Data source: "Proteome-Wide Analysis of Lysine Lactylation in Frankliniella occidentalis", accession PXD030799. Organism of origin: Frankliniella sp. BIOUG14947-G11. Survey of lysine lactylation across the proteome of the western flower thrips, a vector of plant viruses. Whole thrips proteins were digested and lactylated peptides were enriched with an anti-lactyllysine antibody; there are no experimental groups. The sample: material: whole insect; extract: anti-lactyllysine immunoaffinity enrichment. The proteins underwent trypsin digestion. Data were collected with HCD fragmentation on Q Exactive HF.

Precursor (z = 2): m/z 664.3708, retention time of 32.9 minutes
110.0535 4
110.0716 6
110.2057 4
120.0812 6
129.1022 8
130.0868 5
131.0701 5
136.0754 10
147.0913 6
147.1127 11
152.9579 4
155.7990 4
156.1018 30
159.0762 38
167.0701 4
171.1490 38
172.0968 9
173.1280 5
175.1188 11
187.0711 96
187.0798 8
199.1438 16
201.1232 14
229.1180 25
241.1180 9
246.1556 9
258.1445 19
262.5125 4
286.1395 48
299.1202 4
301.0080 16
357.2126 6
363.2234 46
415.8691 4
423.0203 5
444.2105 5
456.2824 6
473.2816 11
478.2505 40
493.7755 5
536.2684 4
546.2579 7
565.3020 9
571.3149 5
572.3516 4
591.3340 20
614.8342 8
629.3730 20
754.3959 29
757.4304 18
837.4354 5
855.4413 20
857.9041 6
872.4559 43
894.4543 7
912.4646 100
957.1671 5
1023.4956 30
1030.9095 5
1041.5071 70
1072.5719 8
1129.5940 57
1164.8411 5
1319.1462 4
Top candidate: VVGK[Lactyl]DQGVNLAR (0.90)
Modified residues: lactylation on K4
Elemental formula: C56H98N18O19
Mass error: +1.1 ppm
Matched intensity: 25%
Bond coverage: 10 of 11
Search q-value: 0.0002
Ions assigned:
110.0535 4 ?
110.0716 6 ?
110.2057 4 ?
120.0812 6 ?
129.1022 8 ?
130.0868 5 ?
131.0701 5 ?
136.0754 10 ?
147.0913 6 ?
147.1127 11 ?
152.9579 4 ?
155.7990 4 ?
156.1018 30 ?
159.0762 38 ?
167.0701 4 ?
171.1490 38 a2
172.0968 9 ?
173.1280 5 ?
175.1188 11 y1
187.0711 96 ?
187.0798 8 ?
199.1438 16 b2
201.1232 14 ?
229.1180 25 ?
241.1180 9 ?
246.1556 9 y2
258.1445 19 ?
262.5125 4 ?
286.1395 48 ?
299.1202 4 ?
301.0080 16 ?
357.2126 6 int. VGK[Lactyl]
363.2234 46 ?
415.8691 4 ?
423.0203 5 ?
444.2105 5 int. K[Lactyl]DQ
456.2824 6 b4
473.2816 11 y4
478.2505 40 ?
493.7755 5 ?
536.2684 4 ?
546.2579 7 ?
565.3020 9 y10²⁺
571.3149 5 ?
572.3516 4 y5
591.3340 20 ?
614.8342 8 y11²⁺
629.3730 20 y6
754.3959 29 ?
757.4304 18 y7
837.4354 5 ?
855.4413 20 ?
857.9041 6 ?
872.4559 43 y8
894.4543 7 ?
912.4646 100 ?
957.1671 5 ?
1023.4956 30 ?
1030.9095 5 ?
1041.5071 70 ?
1072.5719 8 y9
1129.5940 57 y10
1164.8411 5 ?
1319.1462 4 ?